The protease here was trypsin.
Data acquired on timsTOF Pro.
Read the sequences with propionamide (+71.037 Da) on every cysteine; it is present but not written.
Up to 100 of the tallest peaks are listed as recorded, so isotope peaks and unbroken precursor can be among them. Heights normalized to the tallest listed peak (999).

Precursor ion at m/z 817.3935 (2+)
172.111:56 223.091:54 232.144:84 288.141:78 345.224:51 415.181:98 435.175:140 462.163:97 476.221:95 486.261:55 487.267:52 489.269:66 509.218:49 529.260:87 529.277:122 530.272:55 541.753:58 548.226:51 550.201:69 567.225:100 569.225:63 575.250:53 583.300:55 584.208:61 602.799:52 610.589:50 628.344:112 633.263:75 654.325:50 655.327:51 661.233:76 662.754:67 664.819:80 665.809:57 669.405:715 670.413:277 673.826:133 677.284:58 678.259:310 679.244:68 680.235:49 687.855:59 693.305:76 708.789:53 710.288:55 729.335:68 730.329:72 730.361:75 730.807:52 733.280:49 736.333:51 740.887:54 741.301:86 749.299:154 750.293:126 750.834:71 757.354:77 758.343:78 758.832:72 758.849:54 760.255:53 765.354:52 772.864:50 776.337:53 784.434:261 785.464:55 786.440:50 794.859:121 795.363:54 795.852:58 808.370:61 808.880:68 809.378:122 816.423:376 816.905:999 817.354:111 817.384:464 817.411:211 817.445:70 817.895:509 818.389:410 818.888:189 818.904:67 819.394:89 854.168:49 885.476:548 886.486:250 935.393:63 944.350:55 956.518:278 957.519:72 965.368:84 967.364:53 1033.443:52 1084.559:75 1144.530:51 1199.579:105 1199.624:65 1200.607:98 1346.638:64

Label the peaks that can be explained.
232.144 (y2), 345.224 (y3), 669.405 (y6), 784.434 (y7), 885.476 (y8), 956.518 (y9), 1084.559 (y10), 1199.579 (y11), 1346.638 (y12), 673.826 (y12++), 730.361 (y13++), 288.141 (b2), 435.175 (b3), 550.201 (b4), 678.259 (b5), 749.299 (b6), 965.368 (b8), 664.819 (y12-H2O++), 661.233 (b5-NH3), 808.370 (prec-H2O++), 808.880 (prec-NH3++), 817.384 (prec++), 462.163 (int M(ox)DQA), 670.413 (y6 iso1), 809.378 (prec-NH3++ iso1), 886.486 (y8 iso1), 957.519 (y9 iso1)

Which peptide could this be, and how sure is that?
#1 CLM(ox)DQATDPNILGR (very strong)

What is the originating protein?
DNA-dependent protein kinase catalytic subunit (PRKDC, P78527), residues 4106 to 4119.

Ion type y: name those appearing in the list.
y2, y3, y6, y7, y8, y9, y10, y11, y12 and y13.

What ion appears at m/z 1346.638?
The annotation at m/z 1346.638 is y12, which stands for the last 12 residues (MDQATDPNILGR), charge 1+.

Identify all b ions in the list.
b2, b3, b4, b5, b6 and b8.